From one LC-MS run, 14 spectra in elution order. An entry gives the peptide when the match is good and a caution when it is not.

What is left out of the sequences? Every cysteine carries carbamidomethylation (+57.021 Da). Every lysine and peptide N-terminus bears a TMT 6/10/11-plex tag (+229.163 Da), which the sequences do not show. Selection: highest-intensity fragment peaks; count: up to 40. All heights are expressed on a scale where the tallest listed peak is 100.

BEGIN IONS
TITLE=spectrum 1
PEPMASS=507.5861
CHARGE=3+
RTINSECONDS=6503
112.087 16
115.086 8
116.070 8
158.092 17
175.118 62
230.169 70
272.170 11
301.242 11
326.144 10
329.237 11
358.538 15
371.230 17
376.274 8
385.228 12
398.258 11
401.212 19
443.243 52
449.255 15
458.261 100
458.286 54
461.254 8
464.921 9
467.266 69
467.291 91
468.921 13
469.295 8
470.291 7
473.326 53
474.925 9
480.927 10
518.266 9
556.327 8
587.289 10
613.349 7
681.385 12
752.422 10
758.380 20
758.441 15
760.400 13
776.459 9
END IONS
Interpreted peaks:
- y1, 175.12
- y3, 401.21
- b6++, 385.23
- y1-NH3, 158.09
- b2-NH3, 470.29
- b5-NH3, 681.39
- b6-NH3, 752.42
- precursor-H3PO4+++, 474.93
- imm(R-NH3), 112.09
- tag ion, 230.17
Peptide: RTPGGAPSS[+79.9663]PER, 0.55; alternatively RTPGGAPS[+79.9663]SPER, 0.35
Species: Chlamydomonas reinhardtii
Precursor neutral mass: 1519.736 Da

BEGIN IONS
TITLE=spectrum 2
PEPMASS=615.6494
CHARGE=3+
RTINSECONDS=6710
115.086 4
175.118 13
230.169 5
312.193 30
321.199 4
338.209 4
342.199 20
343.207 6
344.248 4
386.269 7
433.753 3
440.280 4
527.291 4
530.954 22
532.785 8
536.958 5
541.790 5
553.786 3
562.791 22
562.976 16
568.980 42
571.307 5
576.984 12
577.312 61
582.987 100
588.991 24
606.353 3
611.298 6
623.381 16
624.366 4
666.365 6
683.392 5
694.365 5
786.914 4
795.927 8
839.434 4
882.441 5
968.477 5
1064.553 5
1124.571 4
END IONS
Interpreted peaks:
- y1, 175.12
- y3, 343.21
- y6, 683.39
- y6++, 342.20
- y10, 1124.57
- y10++, 562.79
- b1, 386.27
- y6-NH3, 666.37
- y8-NH3, 882.44
- y10-H2O++, 553.79
- b2-NH3, 440.28
- b4-H3PO4, 623.38
- b4-H3PO4++, 312.19
- b8-H3PO4++, 532.79
- precursor-H3PO4+++, 582.99
- tag ion, 230.17
Peptide: RAPS[+79.9663]PQSEPSRPAR, 0.90
Species: Chlamydomonas reinhardtii
Precursor neutral mass: 1843.926 Da

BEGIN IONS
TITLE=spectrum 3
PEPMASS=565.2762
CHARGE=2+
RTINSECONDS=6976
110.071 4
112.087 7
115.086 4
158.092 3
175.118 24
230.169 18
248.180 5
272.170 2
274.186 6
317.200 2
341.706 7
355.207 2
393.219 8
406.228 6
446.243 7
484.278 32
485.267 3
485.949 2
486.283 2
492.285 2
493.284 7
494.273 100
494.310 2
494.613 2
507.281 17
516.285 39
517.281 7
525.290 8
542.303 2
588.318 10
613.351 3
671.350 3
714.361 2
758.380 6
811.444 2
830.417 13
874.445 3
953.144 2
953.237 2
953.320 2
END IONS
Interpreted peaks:
- y1, 175.12
- y2, 274.19
- b1, 317.20
- b2, 446.24
- b3, 517.28
- b4, 588.32
- y1-NH3, 158.09
- b5-H2O, 671.35
- b6-H3PO4, 758.38
- precursor-H3PO4++, 516.29
- imm(R-NH3), 112.09
- tag ion, 230.17
Peptide: SEAATS[+79.9663]VR, 0.55; alternatively SEAAT[+79.9663]SVR, 0.40
Species: Chlamydomonas reinhardtii
Precursor neutral mass: 1128.538 Da

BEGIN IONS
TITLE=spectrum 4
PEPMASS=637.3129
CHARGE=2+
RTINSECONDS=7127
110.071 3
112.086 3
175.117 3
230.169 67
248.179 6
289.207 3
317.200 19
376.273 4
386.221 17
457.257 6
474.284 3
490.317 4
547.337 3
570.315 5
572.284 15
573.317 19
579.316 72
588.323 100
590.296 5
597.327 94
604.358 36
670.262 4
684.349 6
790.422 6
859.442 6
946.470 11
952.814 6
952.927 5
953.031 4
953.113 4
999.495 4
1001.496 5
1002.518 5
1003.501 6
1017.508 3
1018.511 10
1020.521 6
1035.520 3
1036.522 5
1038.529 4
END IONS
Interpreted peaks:
- y1, 376.27
- y3, 490.32
- y4, 547.34
- y5, 604.36
- y7, 790.42
- b1, 317.20
- b4, 670.26
- y8-H3PO4, 859.44
- b2-H3PO4, 386.22
- b3-H3PO4, 457.26
- b4-H3PO4, 572.28
- a1, 289.21
- precursor-H3PO4++, 588.32
- tag ion, 230.17
Peptide: SS[+79.9663]ADGGGGK, 0.99
Species: Chlamydomonas reinhardtii
Precursor neutral mass: 1272.611 Da

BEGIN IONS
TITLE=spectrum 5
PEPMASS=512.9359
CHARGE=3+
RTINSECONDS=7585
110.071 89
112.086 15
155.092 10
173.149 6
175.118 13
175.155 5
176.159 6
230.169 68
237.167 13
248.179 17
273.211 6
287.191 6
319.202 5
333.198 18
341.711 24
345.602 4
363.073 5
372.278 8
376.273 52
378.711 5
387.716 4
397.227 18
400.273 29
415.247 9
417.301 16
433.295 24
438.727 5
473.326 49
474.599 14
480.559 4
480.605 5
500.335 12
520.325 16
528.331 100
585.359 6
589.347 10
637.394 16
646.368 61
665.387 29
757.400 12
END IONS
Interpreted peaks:
- y1, 376.27
- y2, 433.30
- y3, 520.33
- b1, 287.19
- b2, 400.27
- b3, 528.33
- b4, 665.39
- b4++, 333.20
- b5++, 397.23
- y4-H3PO4, 589.35
- y5-H3PO4, 646.37
- y6-H3PO4++, 387.72
- a2, 372.28
- a3, 500.34
- a4, 637.39
- imm(H), 110.07
- tag ion, 230.17
Peptide: GLQHQGS[+79.9663]SGK, 0.95
Species: Chlamydomonas reinhardtii
Precursor neutral mass: 1535.786 Da

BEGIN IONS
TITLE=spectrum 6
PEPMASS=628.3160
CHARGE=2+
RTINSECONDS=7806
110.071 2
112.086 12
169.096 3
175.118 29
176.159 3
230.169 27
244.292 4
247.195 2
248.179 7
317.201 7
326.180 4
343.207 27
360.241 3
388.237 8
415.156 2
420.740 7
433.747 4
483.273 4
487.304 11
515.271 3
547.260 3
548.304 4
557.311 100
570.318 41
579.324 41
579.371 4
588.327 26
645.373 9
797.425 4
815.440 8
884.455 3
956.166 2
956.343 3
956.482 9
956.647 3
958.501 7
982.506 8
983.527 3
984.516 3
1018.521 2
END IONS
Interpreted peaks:
- y1, 175.12
- y3, 343.21
- b1, 317.20
- b2, 388.24
- b3, 487.30
- b5, 645.37
- y3-NH3, 326.18
- b7-H3PO4, 815.44
- b9-H3PO4, 983.53
- a2, 360.24
- precursor-H3PO4++, 579.32
- imm(R-NH3), 112.09
- tag ion, 230.17
Peptide: SAVTGTS[+79.9663]PAR, 0.90; alternatively SAVTGT[+79.9663]SPAR, 0.05
Species: Chlamydomonas reinhardtii
Precursor neutral mass: 1254.617 Da

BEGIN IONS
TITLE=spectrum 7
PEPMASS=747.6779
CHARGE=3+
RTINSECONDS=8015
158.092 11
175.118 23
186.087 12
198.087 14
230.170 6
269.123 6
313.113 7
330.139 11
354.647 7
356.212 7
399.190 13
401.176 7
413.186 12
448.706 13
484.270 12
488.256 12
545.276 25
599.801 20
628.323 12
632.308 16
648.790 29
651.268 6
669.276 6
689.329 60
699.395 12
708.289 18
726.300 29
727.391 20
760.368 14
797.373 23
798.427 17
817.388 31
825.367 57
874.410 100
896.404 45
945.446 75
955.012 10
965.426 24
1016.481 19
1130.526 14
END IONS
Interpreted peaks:
- y1, 175.12
- y5, 488.26
- y6, 545.28
- y7, 632.31
- y8, 689.33
- y9, 760.37
- y10, 817.39
- y11, 874.41
- y12, 945.45
- y13, 1016.48
- y14, 1130.53
- b4, 669.28
- b5, 726.30
- b6, 825.37
- b7, 896.40
- y1-NH3, 158.09
- b2-H3PO4, 356.21
- b3-H3PO4, 484.27
- b4-H2O, 651.27
- b5-H3PO4, 628.32
- b5-H2O, 708.29
- b6-H3PO4, 727.39
- b7-H3PO4, 798.43
- b8-H2O, 965.43
- a6, 797.37
- internal-NA, 186.09
- internal-SQN, 330.14
- internal-ASQN, 401.18
- tag ion, 230.17
Peptide: GS[+79.9663]QSGVASQNAAGGAGSGGGAQR, 0.99
Species: Chlamydomonas reinhardtii
Precursor neutral mass: 2240.012 Da

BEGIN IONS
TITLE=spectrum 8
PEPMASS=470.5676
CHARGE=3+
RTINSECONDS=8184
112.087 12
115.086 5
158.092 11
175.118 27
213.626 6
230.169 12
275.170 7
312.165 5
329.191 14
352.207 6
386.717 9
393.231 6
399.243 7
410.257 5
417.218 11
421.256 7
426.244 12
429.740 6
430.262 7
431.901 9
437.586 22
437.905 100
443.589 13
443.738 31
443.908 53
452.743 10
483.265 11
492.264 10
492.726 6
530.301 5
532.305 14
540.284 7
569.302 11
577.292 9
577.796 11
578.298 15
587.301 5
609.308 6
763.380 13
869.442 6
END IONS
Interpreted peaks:
- y1, 175.12
- y3, 329.19
- y4, 426.24
- y4++, 213.63
- y5, 483.27
- y6, 540.28
- b1, 393.23
- b2++, 275.17
- b4++, 352.21
- b7++, 492.73
- y1-NH3, 158.09
- y3-NH3, 312.17
- y7-H3PO4, 609.31
- y9-H3PO4, 763.38
- b2-NH3, 532.31
- b5-H3PO4++, 386.72
- b7-H3PO4++, 443.74
- b8-H3PO4++, 492.26
- b10-H3PO4++, 569.30
- precursor-H3PO4+++, 437.91
- imm(R-NH3), 112.09
- tag ion, 230.17
Peptide: YRPGS[+79.9663]GGPPGR, 0.99
Species: Chlamydomonas reinhardtii
Precursor neutral mass: 1408.681 Da

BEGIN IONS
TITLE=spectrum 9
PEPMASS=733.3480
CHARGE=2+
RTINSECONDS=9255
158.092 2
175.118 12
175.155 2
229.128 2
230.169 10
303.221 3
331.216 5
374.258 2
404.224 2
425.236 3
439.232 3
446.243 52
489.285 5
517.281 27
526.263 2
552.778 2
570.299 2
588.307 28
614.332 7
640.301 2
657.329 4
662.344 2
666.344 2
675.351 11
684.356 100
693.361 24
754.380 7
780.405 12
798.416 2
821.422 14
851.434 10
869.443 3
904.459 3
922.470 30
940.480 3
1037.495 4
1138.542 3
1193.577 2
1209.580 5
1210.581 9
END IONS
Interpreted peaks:
- y1, 175.12
- y4, 404.22
- y6, 588.31
- b1, 331.22
- b2, 446.24
- b3, 517.28
- b4, 614.33
- y1-NH3, 158.09
- y2-NH3, 229.13
- y6-H2O, 570.30
- y7-H3PO4, 657.33
- y8-H3PO4, 754.38
- y9-H3PO4, 851.43
- y10-H3PO4, 922.47
- y11-H3PO4, 1037.50
- b6-H3PO4, 780.41
- a1, 303.22
- a3, 489.29
- precursor-H3PO4++, 684.36
- tag ion, 230.17
Peptide: TDAPPS[+79.9663]PSSAAR, 0.98
Species: Chlamydomonas reinhardtii
Precursor neutral mass: 1464.681 Da

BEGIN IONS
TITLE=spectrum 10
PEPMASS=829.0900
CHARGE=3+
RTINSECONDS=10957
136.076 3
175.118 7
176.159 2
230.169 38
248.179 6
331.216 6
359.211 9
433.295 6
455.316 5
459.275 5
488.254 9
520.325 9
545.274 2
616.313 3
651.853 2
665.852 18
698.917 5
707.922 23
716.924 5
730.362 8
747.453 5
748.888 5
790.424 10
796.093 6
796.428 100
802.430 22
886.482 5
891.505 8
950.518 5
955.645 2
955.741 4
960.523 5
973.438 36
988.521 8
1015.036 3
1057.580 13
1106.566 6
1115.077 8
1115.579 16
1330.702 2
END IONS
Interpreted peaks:
- y2, 433.30
- y3, 520.33
- y6, 747.45
- y8, 891.51
- b1, 359.21
- b2, 488.25
- b3, 545.27
- b4, 616.31
- b9, 973.44
- b10, 1330.70
- b10++, 665.85
- y9-H3PO4, 960.52
- y10-H3PO4, 1057.58
- y11-H3PO4++, 707.92
- y16-H3PO4++, 886.48
- y18-H3PO4++, 950.52
- y19-H3PO4++, 1015.04
- b12-H3PO4++, 748.89
- a1, 331.22
- precursor-H3PO4+++, 796.43
- internal-KP, 455.32
- tag ion, 230.17
Peptide: EEGAGGGADKPS[+79.9663]GSGAVSGK, 0.98
Precursor neutral mass: 2484.248 Da

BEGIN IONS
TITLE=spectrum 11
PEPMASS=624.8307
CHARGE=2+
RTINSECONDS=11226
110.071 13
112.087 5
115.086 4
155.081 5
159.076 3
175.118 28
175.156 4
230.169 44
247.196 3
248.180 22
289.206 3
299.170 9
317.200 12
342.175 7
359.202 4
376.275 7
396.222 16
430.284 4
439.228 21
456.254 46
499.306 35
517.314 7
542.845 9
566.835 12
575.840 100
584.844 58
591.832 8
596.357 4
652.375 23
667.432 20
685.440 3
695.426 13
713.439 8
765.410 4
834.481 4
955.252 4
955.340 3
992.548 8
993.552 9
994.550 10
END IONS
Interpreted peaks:
- y1, 175.12
- y3, 359.20
- y4, 456.25
- y6, 652.38
- b1, 317.20
- b2, 430.28
- y3-NH3, 342.18
- y4-NH3, 439.23
- y8-H3PO4, 834.48
- b3-H3PO4, 499.31
- b4-H3PO4, 596.36
- b5-H3PO4, 695.43
- a1, 289.21
- precursor-H3PO4++, 575.84
- imm(R-NH3), 112.09
- tag ion, 230.17
Peptide: SLS[+79.9663]PVPPSR, 0.99
Species: Chlamydomonas reinhardtii
Precursor neutral mass: 1247.647 Da

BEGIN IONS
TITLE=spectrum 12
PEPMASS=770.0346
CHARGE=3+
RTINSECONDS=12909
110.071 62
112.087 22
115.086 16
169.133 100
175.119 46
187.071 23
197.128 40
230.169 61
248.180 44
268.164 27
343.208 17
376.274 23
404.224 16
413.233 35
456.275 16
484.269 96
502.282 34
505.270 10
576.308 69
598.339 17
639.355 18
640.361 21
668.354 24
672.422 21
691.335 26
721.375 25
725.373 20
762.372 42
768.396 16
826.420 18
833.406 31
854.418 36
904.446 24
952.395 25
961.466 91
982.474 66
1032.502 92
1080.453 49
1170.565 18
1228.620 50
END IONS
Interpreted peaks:
- y1, 175.12
- y4, 404.22
- y5, 505.27
- y6, 576.31
- y7, 691.34
- y8, 762.37
- y9, 833.41
- y10, 904.45
- y11, 961.47
- y12, 1032.50
- y14, 1228.62
- b8, 952.40
- b9, 1080.45
- b3-H3PO4, 413.23
- b4-H3PO4, 484.27
- b6-H3PO4, 668.35
- b7-H3PO4, 725.37
- b8-H3PO4, 854.42
- b9-H3PO4, 982.47
- internal-PV-CO, 169.13
- internal-GE, 187.07
- internal-PV, 197.13
- internal-PVA, 268.16
- imm(R-NH3), 112.09
- tag ion, 230.17
Peptide: GGS[+79.9663]APSGEQPVAGAAADATAASR, 0.65; alternatively GGSAPS[+79.9663]GEQPVAGAAADATAASR, 0.35
Species: Chlamydomonas reinhardtii
Precursor neutral mass: 2307.082 Da

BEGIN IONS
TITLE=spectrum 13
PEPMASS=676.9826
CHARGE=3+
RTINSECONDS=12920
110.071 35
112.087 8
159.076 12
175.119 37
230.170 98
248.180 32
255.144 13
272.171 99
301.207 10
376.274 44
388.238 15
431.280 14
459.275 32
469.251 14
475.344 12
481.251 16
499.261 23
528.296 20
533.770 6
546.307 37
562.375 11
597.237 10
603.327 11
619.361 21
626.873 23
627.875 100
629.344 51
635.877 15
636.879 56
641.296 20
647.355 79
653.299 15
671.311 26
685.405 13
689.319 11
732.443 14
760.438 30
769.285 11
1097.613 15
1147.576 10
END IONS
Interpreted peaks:
- y1, 175.12
- y2, 272.17
- y5, 597.24
- y7, 769.29
- b1, 301.21
- b2, 388.24
- b3, 459.28
- b4, 546.31
- b5, 647.36
- b6, 760.44
- b11, 1147.58
- y2-NH3, 255.14
- y5-H3PO4, 499.26
- b4-H2O, 528.30
- b5-H2O, 629.34
- a3, 431.28
- a5, 619.36
- a6, 732.44
- precursor-NH3+++, 671.31
- internal-SA, 159.08
- imm(R-NH3), 112.09
- tag ion, 230.17
Peptide: ASASTITGDGGIGDGST[+79.9663]PR, 0.75; alternatively ASASTITGDGGIGDGS[+79.9663]TPR, 0.15
Species: Chlamydomonas reinhardtii
Precursor neutral mass: 2027.926 Da

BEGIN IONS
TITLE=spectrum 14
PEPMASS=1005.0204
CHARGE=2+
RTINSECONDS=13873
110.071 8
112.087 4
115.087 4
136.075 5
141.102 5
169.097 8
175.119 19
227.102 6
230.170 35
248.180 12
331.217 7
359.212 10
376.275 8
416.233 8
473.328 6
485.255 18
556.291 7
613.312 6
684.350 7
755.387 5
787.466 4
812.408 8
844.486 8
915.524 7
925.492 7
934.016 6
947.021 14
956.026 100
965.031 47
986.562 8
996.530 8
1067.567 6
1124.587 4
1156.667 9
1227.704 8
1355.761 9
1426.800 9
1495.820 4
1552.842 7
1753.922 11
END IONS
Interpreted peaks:
- y1, 175.12
- y7, 787.47
- y8, 844.49
- y9, 915.52
- y10, 986.56
- y12, 1156.67
- y13, 1227.70
- y15, 1355.76
- y16, 1426.80
- b1, 359.21
- b2, 416.23
- y17-H3PO4, 1495.82
- y18-H3PO4, 1552.84
- b3-H3PO4, 485.26
- b4-H3PO4, 556.29
- b5-H3PO4, 613.31
- b6-H3PO4, 684.35
- b7-H3PO4, 755.39
- b8-H3PO4, 812.41
- b9-H3PO4, 925.49
- b10-H3PO4, 996.53
- b11-H3PO4, 1067.57
- b12-H3PO4, 1124.59
- a1, 331.22
- precursor-H3PO4++, 956.03
- imm(R-NH3), 112.09
- tag ion, 230.17
Peptide: EGS[+79.9663]AGAAGLAAGPSLTTIR, 0.99
Species: Chlamydomonas reinhardtii
Precursor neutral mass: 2008.026 Da

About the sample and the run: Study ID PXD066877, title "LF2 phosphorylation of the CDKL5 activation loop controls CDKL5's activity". The sample derives from Chlamydomonas reinhardtii. Protein digestion was performed with trypsin. Spectra were acquired by HCD fragmentation.